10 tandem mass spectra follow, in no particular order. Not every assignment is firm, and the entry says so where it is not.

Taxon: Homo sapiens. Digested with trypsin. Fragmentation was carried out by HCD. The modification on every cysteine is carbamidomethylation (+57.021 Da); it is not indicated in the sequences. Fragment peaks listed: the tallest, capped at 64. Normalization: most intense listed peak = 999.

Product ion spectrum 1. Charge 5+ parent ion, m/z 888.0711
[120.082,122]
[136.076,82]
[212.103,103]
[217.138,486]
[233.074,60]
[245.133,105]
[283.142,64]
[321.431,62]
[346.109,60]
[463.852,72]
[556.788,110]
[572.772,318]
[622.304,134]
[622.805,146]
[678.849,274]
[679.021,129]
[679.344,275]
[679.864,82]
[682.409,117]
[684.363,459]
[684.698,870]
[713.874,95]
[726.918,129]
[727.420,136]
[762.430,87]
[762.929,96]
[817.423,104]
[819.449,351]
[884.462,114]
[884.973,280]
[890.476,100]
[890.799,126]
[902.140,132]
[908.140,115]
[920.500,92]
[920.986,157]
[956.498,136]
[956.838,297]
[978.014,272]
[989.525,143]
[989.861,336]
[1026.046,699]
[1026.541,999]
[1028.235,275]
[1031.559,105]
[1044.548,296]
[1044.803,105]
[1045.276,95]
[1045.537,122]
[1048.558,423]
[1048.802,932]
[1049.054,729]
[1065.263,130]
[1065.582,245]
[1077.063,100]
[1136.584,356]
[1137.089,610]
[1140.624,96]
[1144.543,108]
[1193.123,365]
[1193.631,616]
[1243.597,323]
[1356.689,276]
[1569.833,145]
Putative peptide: MLAEDELRDAVLLVFANKQDLPNAMNAAEITDKLGLHSLR at M+1
Reliability: 0.70
Not ruled out: MLAEDELRDAVLLVFANKQDLPN[+0.9840]AMNAAEITDKLGLHSLR (confidence 0.05); MLAEDELRDAVLLVFAN[+0.9840]KQDLPNAMNAAEITDKLGLHSLR (confidence 0.05)
What each peak is (first sequence): 682.409 y6+; 726.918 y13++; 762.430 y14++; 819.449 y15++; 884.973 y16++; 920.500 y17++; 1026.046 y19++; 684.363 y19+++; 956.498 y26+++; 989.525 y27+++; 245.133 b2+; 1144.543 b10+; 572.772 b10++; 1243.597 b11+; 622.304 b11++; 1356.689 b12+; 678.849 b12++; 1136.584 b20++; 1193.123 b21++; 217.138 a2+; 884.462 parent-NH3^5; 283.142 internal PNA; 120.082 imm F; 622.805 b11++ M+1; 679.344 b12++ M+1; 684.698 y19+++ M+1; 727.420 y13++ M+1; 762.929 y14++ M+1; 956.838 y26+++ M+1; 989.861 y27+++ M+1; 1026.541 y19++ M+1; 1137.089 b20++ M+1; 1193.631 b21++ M+1

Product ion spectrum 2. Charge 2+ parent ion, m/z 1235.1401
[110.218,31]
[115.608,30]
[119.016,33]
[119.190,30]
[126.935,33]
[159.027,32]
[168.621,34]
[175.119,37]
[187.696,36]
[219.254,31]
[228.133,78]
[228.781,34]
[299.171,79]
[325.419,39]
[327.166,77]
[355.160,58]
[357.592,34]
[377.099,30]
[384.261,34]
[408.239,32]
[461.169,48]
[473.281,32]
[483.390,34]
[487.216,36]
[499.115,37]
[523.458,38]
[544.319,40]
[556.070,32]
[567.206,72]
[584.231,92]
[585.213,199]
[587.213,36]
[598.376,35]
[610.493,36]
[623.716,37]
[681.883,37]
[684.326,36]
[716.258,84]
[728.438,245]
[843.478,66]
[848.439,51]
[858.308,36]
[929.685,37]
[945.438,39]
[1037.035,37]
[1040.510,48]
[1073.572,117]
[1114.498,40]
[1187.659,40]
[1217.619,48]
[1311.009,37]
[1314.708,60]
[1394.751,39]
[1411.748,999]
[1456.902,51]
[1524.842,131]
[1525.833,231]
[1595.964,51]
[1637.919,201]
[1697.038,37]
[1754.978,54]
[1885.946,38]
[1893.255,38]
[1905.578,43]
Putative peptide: QSGVDDMVLLPQITEDAIAANLR
Reliability: 0.99
Modifications: none
Precursor error: +3.1 ppm
Share of listed intensity explained: 64%
Residues whose order the peaks leave open: Q1-D5, D6-V8, Q12-I13, T14-E15, A17-I18, A20-L22
What each peak is: 175.119 y1+; 473.281 y4+; 544.319 y5+; 728.438 y7+; 843.478 y8+; 1073.572 y10+; 1314.708 y12+; 1411.748 y13+; 1524.842 y14+; 1637.919 y15+; 487.216 b5+; 945.438 b9+; 1394.751 y13-NH3+; 355.160 b4-NH3+; 584.231 b6-H2O+; 585.213 b6-NH3+; 716.258 b7-NH3+; 1040.510 b10-H2O+; 228.133 internal NL; 299.171 internal ANL; 461.169 internal VDDM; 1525.833 y14+ M+1

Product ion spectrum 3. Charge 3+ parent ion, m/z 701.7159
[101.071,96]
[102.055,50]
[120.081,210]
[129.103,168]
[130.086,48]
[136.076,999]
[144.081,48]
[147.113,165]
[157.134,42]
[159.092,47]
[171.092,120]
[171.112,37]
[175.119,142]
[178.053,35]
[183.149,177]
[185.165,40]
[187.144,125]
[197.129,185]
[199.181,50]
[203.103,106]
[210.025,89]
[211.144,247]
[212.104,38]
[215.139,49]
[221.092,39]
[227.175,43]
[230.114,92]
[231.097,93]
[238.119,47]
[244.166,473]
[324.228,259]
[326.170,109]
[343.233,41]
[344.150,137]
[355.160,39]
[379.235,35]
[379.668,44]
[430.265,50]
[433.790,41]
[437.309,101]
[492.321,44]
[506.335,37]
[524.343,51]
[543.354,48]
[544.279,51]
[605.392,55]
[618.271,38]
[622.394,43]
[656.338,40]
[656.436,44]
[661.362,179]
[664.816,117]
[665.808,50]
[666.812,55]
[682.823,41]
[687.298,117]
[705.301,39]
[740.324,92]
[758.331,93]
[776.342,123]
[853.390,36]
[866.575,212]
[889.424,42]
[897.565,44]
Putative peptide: PSSTSSASALYGQPLLLSVPK
Reliability: 0.99
Modifications: none
Precursor error: -0.0 ppm
Share of listed intensity explained: 51%
Residues whose order the peaks leave open: P1-A7, Y11-Q13, P14-L15
What each peak is: 147.113 y1+; 244.166 y2+; 343.233 y3+; 430.265 y4+; 543.354 y5+; 656.436 y6+; 866.575 y8+; 433.790 y8++; 618.271 b7+; 705.301 b8+; 776.342 b9+; 889.424 b10+; 129.103 y1-H2O+; 130.086 y1-NH3+; 355.160 b4-H2O+; 687.298 b8-H2O+; 758.331 b9-H2O+; 212.104 internal ASA-H2O; 230.114 internal ASA; 324.228 internal PLL; 437.309 internal PLLL; 524.343 internal PLLLS; 101.071 imm Q; 136.076 imm Y

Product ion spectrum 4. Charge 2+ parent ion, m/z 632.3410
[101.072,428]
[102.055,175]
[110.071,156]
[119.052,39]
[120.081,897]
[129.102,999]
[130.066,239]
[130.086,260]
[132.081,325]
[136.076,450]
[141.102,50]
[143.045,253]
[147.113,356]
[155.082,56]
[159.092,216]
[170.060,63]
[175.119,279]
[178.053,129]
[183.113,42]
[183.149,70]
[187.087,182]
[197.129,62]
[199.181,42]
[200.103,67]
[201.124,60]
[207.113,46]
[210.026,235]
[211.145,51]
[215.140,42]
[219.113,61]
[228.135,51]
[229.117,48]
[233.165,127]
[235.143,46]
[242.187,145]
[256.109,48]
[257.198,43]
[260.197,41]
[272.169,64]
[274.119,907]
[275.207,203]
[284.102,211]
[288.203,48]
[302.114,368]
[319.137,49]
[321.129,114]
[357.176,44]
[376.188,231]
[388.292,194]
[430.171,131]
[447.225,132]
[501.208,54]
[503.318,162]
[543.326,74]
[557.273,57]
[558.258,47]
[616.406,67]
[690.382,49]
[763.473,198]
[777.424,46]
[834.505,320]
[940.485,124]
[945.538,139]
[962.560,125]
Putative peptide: DWQAFLDLKK
Reliability: 0.99
Modifications: none
Precursor error: +1.2 ppm
Share of listed intensity explained: 64%
Residues whose order the peaks leave open: D1-W2
What each peak is: 147.113 y1+; 275.207 y2+; 388.292 y3+; 503.318 y4+; 616.406 y5+; 763.473 y6+; 834.505 y7+; 962.560 y8+; 302.114 b2+; 430.171 b3+; 501.208 b4+; 129.102 y1-H2O+; 130.086 y1-NH3+; 257.198 y2-H2O+; 945.538 y8-NH3+; 284.102 b2-H2O+; 274.119 a2+; 200.103 internal QA; 201.124 internal LD-CO; 219.113 internal AF; 229.117 internal LD; 242.187 internal LK; 376.188 internal FLD; 447.225 internal AFLD; 101.072 imm Q; 120.081 imm F; 159.092 imm W

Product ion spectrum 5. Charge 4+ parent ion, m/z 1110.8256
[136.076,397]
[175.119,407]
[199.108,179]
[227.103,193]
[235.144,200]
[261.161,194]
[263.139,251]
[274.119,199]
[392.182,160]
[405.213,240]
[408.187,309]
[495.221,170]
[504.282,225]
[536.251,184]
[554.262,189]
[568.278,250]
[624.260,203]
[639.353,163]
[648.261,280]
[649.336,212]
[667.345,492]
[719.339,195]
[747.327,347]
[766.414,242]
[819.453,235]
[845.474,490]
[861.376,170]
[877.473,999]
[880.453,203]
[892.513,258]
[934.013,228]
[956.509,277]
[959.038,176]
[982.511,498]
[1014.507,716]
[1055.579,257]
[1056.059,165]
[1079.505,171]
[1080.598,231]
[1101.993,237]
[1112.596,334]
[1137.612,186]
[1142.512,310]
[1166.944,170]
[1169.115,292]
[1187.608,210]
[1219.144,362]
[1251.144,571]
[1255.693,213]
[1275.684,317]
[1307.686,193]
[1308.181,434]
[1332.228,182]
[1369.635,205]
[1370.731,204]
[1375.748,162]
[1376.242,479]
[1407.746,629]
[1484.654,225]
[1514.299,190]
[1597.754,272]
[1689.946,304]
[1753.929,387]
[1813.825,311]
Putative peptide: VYGSFLVNPESGYNVSLLYDLENLPASKDSIVHQAGM[+15.9949]LKR
Reliability: 0.90
Modifications: oxidation on M37
Precursor error: +5.9 ppm
Share of listed intensity explained: 63%
Residues whose order the peaks leave open: V1-Y2, G3-F5, P9-Y13, N14-V15, S16-L17, Y19-N23, P25-K28, S30-I31, Q34-K39
What each peak is: 175.119 y1+; 819.453 y7+; 956.509 y8+; 1055.579 y9+; 1255.693 y11+; 1370.731 y12+; 1753.929 y16+; 877.473 y16++; 934.013 y17++; 1251.144 y22++; 1307.686 y23++; 1407.746 y25++; 1514.299 y27++; 1187.608 y32+++; 263.139 b2+; 554.262 b5+; 667.345 b6+; 766.414 b7+; 880.453 b8+; 892.513 y8-CH4SO+; 1689.946 y16-CH4SO+; 845.474 y16-CH4SO++; 1219.144 y22-CH4SO++; 1275.684 y23-CH4SO++; 1375.748 y25-CH4SO++; 536.251 b5-H2O+; 649.336 b6-H2O+; 235.144 a2+; 639.353 a6+; 199.108 internal PE-CO; 227.103 internal PE; 261.161 internal FL; 392.182 internal LYD; 405.213 internal GSFL; 648.261 internal PESGYN; 136.076 imm Y; 1308.181 y23++ M+1; 1376.242 y25-CH4SO++ M+1

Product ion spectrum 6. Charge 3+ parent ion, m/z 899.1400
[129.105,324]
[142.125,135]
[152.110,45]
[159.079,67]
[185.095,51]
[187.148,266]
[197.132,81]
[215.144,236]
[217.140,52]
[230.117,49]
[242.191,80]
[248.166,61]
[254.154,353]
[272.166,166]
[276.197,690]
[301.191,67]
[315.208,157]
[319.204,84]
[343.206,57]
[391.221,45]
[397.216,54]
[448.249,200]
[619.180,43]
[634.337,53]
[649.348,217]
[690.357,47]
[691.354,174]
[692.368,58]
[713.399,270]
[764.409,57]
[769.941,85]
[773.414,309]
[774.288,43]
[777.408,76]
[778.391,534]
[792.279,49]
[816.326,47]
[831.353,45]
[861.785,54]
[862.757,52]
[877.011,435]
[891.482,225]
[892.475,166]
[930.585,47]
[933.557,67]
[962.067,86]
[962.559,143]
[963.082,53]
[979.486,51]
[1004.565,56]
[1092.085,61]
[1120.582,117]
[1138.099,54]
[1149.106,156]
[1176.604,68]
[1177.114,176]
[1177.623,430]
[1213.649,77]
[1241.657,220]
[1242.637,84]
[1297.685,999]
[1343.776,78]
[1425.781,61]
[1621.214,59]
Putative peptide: [+42.0106]-LTGAGGGGCGITLLKPGLEQPEVEATK
Reliability: 0.60
What each peak is: 248.166 y2+; 319.204 y3+; 448.249 y4+; 773.414 y7+; 1297.685 y12+; 649.348 y12++; 1425.781 y13+; 713.399 y13++; 769.941 y14++; 877.011 y16++; 933.557 y17++; 962.067 y18++; 129.105 y1-H2O+; 301.191 y3-H2O+

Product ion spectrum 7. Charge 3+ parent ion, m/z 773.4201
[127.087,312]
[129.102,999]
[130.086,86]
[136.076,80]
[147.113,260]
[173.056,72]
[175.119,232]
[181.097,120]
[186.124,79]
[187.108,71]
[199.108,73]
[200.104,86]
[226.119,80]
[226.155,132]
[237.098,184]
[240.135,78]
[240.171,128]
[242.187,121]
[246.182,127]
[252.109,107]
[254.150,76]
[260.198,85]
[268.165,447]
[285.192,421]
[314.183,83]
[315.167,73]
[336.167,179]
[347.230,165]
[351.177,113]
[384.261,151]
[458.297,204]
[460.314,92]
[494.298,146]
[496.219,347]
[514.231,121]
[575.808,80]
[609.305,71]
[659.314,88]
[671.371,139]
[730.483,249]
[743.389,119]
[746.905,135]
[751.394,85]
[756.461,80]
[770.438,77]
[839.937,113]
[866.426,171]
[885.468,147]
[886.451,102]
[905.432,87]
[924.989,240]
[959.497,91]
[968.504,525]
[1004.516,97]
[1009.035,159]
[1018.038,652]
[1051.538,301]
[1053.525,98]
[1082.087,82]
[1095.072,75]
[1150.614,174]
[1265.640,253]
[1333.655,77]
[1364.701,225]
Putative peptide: [+42.0106]-IKVSGLGEKVDVGKDQEFTVK
Reliability: 0.90
Modifications: acetylation on the N-terminus
Precursor error: -6.2 ppm
Share of listed intensity explained: 51%
Residues whose order the peaks leave open: G5-L6, G7-E8, G13-K14, Q16-E17
What each peak is: 147.113 y1+; 246.182 y2+; 347.230 y3+; 494.298 y4+; 751.394 y6+; 866.426 y7+; 1051.538 y9+; 1150.614 y10+; 575.808 y10++; 1265.640 y11+; 1364.701 y12+; 746.905 y13++; 839.937 y15++; 924.989 y17++; 968.504 y18++; 1018.038 y19++; 1082.087 y20++; 129.102 y1-H2O+; 130.086 y1-NH3+; 959.497 y18-H2O++; 1009.035 y19-H2O++; 285.192 internal VGK; 315.167 internal GEK

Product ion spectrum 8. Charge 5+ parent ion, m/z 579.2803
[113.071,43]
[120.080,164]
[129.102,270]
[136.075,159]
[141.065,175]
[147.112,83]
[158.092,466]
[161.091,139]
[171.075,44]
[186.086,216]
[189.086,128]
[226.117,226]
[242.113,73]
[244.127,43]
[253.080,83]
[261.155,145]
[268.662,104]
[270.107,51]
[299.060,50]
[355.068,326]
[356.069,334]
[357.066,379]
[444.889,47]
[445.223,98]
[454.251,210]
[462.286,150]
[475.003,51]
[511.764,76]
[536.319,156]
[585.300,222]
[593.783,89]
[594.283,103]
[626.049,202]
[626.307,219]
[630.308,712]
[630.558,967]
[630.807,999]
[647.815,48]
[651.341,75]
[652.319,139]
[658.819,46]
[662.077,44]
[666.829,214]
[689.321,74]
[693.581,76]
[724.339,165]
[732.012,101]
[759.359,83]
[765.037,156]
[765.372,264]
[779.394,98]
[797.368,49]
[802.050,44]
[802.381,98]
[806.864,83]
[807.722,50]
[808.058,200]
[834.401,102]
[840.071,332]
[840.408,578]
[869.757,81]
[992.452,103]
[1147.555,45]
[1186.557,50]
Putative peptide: NATSPQVQRPSFMDYFDKQDFKNK at M+1
Reliability: 0.90
Modifications: none
Share of listed intensity explained: 42%
Residues whose order the peaks leave open: N1-A2, T3-S4, R9-M13, F21-K22
What each peak is: 147.112 y1+; 261.155 y2+; 536.319 y4+; 268.662 y4++; 651.341 y5+; 779.394 y6+; 454.251 y7++; 511.764 y8++; 585.300 y9++; 666.829 y10++; 444.889 y10+++; 724.339 y11++; 689.321 y16+++; 732.012 y17+++; 765.037 y18+++; 807.722 y19+++; 840.071 y20+++; 186.086 b2+; 129.102 y1-H2O+; 244.127 y2-NH3+; 270.107 b3-NH3+; 158.092 a2+; 120.080 imm F; 136.075 imm Y; 445.223 y10+++ M+1; 765.372 y18+++ M+1; 808.058 y19+++ M+1; 840.408 y20+++ M+1

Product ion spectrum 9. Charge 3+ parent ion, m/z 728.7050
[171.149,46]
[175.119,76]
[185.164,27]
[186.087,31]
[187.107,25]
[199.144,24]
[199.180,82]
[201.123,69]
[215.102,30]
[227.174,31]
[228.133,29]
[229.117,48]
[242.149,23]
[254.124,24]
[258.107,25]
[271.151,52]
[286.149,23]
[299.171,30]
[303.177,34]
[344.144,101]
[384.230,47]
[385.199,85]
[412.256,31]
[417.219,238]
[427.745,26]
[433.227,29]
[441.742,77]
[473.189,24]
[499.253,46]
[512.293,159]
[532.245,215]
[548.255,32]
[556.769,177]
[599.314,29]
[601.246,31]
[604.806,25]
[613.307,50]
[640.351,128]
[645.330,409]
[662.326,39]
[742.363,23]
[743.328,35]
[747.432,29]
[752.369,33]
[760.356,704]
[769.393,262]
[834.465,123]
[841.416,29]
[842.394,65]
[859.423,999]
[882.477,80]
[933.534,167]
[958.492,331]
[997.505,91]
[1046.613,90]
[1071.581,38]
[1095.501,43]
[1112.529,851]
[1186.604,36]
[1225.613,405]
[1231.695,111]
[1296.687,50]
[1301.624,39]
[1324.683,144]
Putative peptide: NRLQQELDDLVVDLDNQR at M+1
Reliability: 0.90
Modifications: none
Share of listed intensity explained: 87%
Residues whose order the peaks leave open: N1-R2
What each peak is: 175.119 y1+; 303.177 y2+; 417.219 y3+; 532.245 y4+; 645.330 y5+; 760.356 y6+; 859.423 y7+; 958.492 y8+; 1071.581 y9+; 1186.604 y10+; 1301.624 y11+; 271.151 b2+; 384.230 b3+; 512.293 b4+; 640.351 b5+; 769.393 b6+; 385.199 b6++; 882.477 b7+; 441.742 b7++; 997.505 b8+; 499.253 b8++; 1112.529 b9+; 556.769 b9++; 1225.613 b10+; 613.307 b10++; 1324.683 b11+; 286.149 y2-NH3+; 743.328 y6-NH3+; 841.416 y7-H2O+; 842.394 y7-NH3+; 254.124 b2-NH3+; 752.369 b6-NH3+; 433.227 b7-NH3++; 1095.501 b9-NH3+; 548.255 b9-NH3++; 1296.687 a11+; 171.149 internal VV-CO; 187.107 internal VD-CO; 199.144 internal VV; 201.123 internal LD-CO; 215.102 internal VD; 229.117 internal LD; 242.149 internal LQ; 258.107 internal QE; 344.144 internal LDD; 473.189 internal ELDD

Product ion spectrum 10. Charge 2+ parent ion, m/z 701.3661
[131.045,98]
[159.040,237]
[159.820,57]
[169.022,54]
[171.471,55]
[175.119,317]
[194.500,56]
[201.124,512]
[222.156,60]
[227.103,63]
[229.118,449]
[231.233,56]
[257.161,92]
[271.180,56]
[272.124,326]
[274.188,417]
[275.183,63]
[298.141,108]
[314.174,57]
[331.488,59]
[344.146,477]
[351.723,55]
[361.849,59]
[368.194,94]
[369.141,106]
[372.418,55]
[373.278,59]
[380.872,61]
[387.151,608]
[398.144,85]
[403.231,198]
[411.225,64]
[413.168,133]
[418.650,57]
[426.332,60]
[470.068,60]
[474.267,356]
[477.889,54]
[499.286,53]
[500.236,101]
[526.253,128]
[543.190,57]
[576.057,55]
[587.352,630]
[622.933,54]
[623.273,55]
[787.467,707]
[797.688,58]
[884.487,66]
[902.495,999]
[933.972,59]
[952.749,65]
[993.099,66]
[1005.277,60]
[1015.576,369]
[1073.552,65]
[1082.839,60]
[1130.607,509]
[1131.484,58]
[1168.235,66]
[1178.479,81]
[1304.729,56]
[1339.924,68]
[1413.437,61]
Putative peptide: [+43.0058]-DLDLDSIIAEVR
Reliability: 0.99
Modifications: carbamylation on the N-terminus
Precursor error: +2.1 ppm
Share of listed intensity explained: 74%
Residues whose order the peaks leave open: S6-I7
What each peak is: 175.119 y1+; 274.188 y2+; 403.231 y3+; 474.267 y4+; 587.352 y5+; 787.467 y7+; 902.495 y8+; 1015.576 y9+; 1130.607 y10+; 159.040 b1+; 272.124 b2+; 387.151 b3+; 500.236 b4+; 257.161 y2-NH3+; 884.487 y8-H2O+; 499.286 y9-H2O++; 369.141 b3-H2O+; 131.045 a1+; 201.124 internal SI; 229.118 internal LD; 314.174 internal IAE; 344.146 internal DLD